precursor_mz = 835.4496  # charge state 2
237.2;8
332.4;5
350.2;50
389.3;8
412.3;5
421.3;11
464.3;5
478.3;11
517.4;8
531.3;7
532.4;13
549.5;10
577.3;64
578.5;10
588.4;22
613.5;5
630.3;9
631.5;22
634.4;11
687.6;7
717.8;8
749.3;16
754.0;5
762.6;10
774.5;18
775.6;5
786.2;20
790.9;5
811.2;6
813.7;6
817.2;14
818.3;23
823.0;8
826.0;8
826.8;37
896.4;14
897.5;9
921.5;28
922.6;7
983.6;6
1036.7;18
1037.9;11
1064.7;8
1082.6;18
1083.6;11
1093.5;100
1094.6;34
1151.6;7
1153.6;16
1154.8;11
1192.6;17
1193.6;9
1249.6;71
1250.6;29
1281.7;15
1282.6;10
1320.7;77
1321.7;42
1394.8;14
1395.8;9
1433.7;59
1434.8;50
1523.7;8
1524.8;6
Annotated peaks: y10 (1093.5), y13 (1320.7), y12 (1249.6), b6 (577.3), y14 (1433.7), y14 isotope (1434.8), b3 (350.2), y13 isotope (1321.7), precursor-H2O(2+) (826.8), y10 isotope (1094.6), y12 isotope (1250.6), y8 (921.5), y5 (588.4), y15(2+) (786.2), y9 (1036.7), y7 (774.5), b11 (1082.6), y11 (1192.6), b12 (1153.6), b8 (749.3), b13 (1281.7), b14 (1394.8), b9 (896.4), b5 (478.3), b12 isotope (1154.8), b7 (634.4), b11 isotope (1083.6), b4 (421.3), b15(2+) (762.6), b13 isotope (1282.6), b6 isotope (578.5), y11 isotope (1193.6), b14 isotope (1395.8), b9 isotope (897.5), b15 (1523.7), b2 (237.2), y4 (517.4), y3 (389.3), b11-H2O (1064.7), y8 isotope (922.6), y6 (687.6), b15 isotope (1524.8), b10 (983.6), y7 isotope (775.6), b3-H2O (332.4)
Putative peptide: VHIAGVGDFSVAQIEK
Probability correct: 99%
Modifications: none
Elemental formula: C75H120N20O23
Monoisotopic mass: 1668.8835 Da
Intensity explained: 85%
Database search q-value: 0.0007
From protein: Ribosome biogenesis protein BMS1 (BMS1, Q08965)
Residues: 288-303
Species: Saccharomyces cerevisiae
Neutral mass: 1668.885 Da
Order not fixed by the main ion series: none

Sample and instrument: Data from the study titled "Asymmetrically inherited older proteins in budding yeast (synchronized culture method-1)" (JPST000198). Origin (species): Saccharomyces cerevisiae. Experimental condition: material: daughter cells; treatment: alpha-factor synchronization; time: one cell cycle after G1 release; fraction: fraction 9. Protease: trypsin. The spectra were recorded on LTQ Orbitrap. Fragment masses are of low resolution, good to about 0.5 m/z.